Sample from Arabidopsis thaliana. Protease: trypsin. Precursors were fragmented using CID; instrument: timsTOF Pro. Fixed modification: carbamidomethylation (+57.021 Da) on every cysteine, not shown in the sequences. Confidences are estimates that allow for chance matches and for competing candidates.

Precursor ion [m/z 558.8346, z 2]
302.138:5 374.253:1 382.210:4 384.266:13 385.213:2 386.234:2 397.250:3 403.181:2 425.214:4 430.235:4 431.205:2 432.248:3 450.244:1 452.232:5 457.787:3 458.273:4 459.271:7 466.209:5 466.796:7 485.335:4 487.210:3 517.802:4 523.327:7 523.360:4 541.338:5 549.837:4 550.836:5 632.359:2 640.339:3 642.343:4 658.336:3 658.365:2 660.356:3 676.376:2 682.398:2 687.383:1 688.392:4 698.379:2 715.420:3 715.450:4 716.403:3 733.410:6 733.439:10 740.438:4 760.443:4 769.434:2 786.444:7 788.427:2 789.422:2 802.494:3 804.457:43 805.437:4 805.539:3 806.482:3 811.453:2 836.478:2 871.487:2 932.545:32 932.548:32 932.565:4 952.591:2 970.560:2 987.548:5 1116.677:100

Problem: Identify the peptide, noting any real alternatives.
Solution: ALKATEEKVK - 99%

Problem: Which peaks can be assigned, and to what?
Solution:
| m/z | ion |
|---|---|
| 302.138 | int. ATE |
| 384.266 | b4 |
| 549.837 | precursor-H2O++ |
| 632.359 | y5 |
| 733.410 | y6 |
| 786.444 | y7-H2O |
| 804.457 | y7 |
| 871.487 | b8 |
| 932.545 | y8 |
| 970.560 | b9 |

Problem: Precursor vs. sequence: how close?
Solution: Theoretical m/z = 558.8348, thus error = -0.3 ppm.

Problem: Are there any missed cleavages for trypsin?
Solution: Missed sites: 2, after K3 and K8.